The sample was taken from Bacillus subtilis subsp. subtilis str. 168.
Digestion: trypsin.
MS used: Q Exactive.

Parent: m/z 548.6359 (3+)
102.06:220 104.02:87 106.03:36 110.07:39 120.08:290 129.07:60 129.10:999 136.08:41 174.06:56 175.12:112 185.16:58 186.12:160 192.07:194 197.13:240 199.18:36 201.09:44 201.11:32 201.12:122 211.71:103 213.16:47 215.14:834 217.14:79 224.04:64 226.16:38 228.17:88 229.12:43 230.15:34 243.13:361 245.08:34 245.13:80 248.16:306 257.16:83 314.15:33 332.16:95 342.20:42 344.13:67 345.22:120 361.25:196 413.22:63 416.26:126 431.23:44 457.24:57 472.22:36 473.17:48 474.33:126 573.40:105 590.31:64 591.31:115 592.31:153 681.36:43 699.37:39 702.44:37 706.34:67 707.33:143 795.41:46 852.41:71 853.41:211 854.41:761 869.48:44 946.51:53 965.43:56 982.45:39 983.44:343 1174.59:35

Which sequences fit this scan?
EIVKPMDEEVIITK (near certain)

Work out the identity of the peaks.
| m/z | ion |
|---|---|
| 102.06 | a1 |
| 129.10 | y1-H2O |
| 215.14 | a2 |
| 230.15 | y2-H2O |
| 243.13 | b2 |
| 248.16 | y2 |
| 342.20 | b3 |
| 344.13 | PMD internal |
| 361.25 | y3 |
| 472.22 | KPMD internal |
| 473.17 | PMDE internal |
| 474.33 | y4 |
| 573.40 | y5 |
| 681.36 | b6-NH3 |
| 702.44 | y6 |
| 795.41 | b7-H2O |
| 946.51 | y8 |
| 1174.59 | y10 |

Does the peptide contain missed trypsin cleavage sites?
Count: 0.

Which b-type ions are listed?
b2 and b3.